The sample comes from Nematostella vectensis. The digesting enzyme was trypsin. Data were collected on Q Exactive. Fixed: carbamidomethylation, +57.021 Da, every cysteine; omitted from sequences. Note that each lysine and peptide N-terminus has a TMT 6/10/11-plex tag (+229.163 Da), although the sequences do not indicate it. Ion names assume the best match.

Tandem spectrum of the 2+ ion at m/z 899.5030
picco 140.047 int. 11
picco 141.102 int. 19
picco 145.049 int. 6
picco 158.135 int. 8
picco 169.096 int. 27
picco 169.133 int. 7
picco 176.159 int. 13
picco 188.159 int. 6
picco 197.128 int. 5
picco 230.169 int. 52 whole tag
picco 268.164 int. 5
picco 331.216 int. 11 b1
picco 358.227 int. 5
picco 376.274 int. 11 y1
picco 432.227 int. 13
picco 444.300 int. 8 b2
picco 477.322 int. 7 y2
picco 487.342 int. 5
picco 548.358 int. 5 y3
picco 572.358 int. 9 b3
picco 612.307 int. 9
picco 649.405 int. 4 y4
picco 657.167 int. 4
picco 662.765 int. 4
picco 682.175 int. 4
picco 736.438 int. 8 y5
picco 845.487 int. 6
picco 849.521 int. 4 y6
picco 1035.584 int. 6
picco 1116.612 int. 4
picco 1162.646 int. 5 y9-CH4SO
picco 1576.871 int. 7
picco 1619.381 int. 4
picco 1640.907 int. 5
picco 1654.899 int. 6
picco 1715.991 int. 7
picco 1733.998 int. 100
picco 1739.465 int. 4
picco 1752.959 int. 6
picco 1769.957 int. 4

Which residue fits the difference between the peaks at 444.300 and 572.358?
Taking the difference yields 128.058, in agreement with glutamine (Q), residue mass 128.059.

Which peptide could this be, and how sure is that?
1) TLQTM(ox)ELSTATK | 99%